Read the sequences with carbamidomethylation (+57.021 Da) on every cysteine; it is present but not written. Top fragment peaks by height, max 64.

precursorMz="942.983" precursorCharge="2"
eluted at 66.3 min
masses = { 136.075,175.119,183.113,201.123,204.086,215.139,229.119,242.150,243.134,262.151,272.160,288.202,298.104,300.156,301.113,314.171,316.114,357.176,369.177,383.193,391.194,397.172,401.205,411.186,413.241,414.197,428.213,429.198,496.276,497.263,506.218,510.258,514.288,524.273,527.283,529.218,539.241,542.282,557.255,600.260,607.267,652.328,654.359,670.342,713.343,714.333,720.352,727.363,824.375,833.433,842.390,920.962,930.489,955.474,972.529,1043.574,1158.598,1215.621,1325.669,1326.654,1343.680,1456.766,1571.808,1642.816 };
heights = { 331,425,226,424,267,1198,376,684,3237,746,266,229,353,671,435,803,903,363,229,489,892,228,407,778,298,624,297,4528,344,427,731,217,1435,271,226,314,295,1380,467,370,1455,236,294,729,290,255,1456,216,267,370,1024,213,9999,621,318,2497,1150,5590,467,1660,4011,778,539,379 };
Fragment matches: 175.12 (y1 +R) | 262.15 (y2 +S) | 391.19 (y3 +E) | 506.22 (y4 +D) | 607.27 (y5 +T) | 720.35 (y6 +L) | 833.43 (y7 +I) | 930.49 (y8 +P) | 1043.57 (y9 +I) | 1158.60 (y10 +D) | 1215.62 (y11 +G) | 1343.68 (y12 +Q) | 1456.77 (y13 +I) | 1642.82 (y15 +AD) | 243.13 (b2 +LE) | 314.17 (b3 +A) | 429.20 (b4 +D) | 542.28 (b5 +I) | 670.34 (b6 +Q) | 727.36 (b7 +G) | 842.39 (b8 +D) | 955.47 (b9 +I) | 1325.67 (y12-H2O) | 1326.65 (y12-NH3) | 411.19 (b4-H2O) | 524.27 (b5-H2O) | 652.33 (b6-H2O) | 824.38 (b8-H2O) | 215.14 (a2) | 401.21 (a4) | 514.29 (a5) | 201.12 (DI-CO internal) | 229.12 (DI internal) | 242.15 (IQ internal) | 298.10 (EAD-H2O internal) | 300.16 (ADI internal) | 301.11 (QGD internal) | 316.11 (EAD internal) | 357.18 (DIQ internal) | 383.19 (GDIP internal) | 414.20 (DIQG internal) | 428.21 (ADIQ internal)
Assignment: LEADIQGDIPILTDESR
Certainty: 0.99
Formula: C80H133N21O31 | Monoisotopic mass: 1883.9476 Da | Explained intensity: 89% | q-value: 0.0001 | Protein match: Nidogen (PSYICH_LOCUS5710, A0A9P0GBN4) | Residues: 419-435 | Observed mass: 1883.951 Da | Residues whose order the peaks leave open: L1-E2

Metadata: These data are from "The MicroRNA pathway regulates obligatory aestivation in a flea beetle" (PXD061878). Sampled organism(s): Psylliodes chrysocephalus. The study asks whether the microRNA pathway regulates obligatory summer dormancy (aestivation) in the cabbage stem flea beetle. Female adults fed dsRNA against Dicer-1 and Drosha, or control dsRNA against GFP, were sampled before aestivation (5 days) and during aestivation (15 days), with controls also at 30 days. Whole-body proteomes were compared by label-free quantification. The sample: material: whole body, adult females (pool of 4). Digestion: trypsin. Instrument: Q Exactive; fragmentation: HCD.